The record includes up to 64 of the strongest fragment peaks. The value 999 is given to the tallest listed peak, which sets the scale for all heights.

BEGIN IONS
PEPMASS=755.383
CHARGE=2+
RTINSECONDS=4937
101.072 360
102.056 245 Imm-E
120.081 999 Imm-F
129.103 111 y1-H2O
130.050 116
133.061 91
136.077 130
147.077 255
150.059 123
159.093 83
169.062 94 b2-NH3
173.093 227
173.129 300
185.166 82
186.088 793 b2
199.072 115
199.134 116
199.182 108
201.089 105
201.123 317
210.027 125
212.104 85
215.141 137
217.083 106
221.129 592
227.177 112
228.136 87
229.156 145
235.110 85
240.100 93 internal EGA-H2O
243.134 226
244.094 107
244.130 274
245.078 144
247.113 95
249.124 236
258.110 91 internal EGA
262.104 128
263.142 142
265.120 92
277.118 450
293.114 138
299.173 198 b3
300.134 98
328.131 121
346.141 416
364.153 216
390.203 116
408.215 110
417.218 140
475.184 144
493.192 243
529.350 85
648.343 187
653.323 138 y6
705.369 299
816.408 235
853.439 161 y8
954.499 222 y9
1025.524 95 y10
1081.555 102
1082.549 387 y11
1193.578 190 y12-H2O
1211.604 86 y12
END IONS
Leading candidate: ANLEGATVTGNTSFK [99%]
Elemental formula: C64H104N18O24
Backbone bonds with an ion: 7 of 14
Protein match: Uncharacterized protein (AXG93_517s1360, A0A176VJY3)
Protein positions: 187-201
Organism: Marchantia polymorpha
Order not shown by the fragments: A1-N2, V8-T9, G10-K15

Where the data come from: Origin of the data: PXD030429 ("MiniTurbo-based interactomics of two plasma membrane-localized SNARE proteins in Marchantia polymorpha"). The sample was obtained from Marchantia polymorpha. Protein cleavage by trypsin. Setup: Q Exactive, HCD.